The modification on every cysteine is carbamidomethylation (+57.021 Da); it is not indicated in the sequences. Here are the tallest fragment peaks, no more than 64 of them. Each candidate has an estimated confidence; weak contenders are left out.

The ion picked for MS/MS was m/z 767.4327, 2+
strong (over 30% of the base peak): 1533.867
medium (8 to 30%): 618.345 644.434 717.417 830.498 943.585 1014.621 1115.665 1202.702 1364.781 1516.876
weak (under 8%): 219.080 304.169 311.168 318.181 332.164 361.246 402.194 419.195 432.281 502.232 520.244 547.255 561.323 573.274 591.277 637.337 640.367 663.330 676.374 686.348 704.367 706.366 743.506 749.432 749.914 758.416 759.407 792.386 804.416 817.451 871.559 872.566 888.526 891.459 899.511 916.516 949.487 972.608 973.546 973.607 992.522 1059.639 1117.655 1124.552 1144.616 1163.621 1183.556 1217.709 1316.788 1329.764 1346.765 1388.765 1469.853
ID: M[Oxidation]ALSTAILVGEAK[hydroxyisobutyryl]K (confidence 0.90)
PTMs: oxidation on M1 and hydroxyisobutyrylation on K13 | Chemical formula: C67H120N16O22S | Calculated mass: 1532.8484 Da | Mass error: +1.6 ppm | Share of listed intensity explained: 68% | Specificity: one end was not made by the enzyme | Order not shown by the fragments: M1-A2, K13-K14
Peak annotations:
- precursor, 1533.87
- y(5), 618.35
- y(6), 717.42
- y(7), 830.50
- y(11), 1202.70
- y(8), 943.59
- y(10), 1115.67
- y(9), 1014.62
- b(8), 817.45
- b(7), 704.37
- b(3), 332.16
- b(9), 916.52
- y(4), 561.32
- b(5)-18, 502.23
- b(6)-18, 573.27
- b(5), 520.24
- y(3), 432.28
- b(4), 419.20
- precursor-18^2+, 758.42
- b(6), 591.28
- b(10), 973.55
- a(3), 304.17
- a(7), 676.37
- b(7)-64, 640.37
- b(7)-18, 686.35
- b(2), 219.08
- y(2), 361.25
- a(9), 888.53

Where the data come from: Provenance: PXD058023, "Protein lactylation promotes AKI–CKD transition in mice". In terms of species, the sample is from Mus musculus. The sample: material: kidney. Proteins were digested with trypsin. Instrument: timsTOF Pro. Peaks come from MaxQuant's processed lists, in which most multiply charged fragments are given as 1+.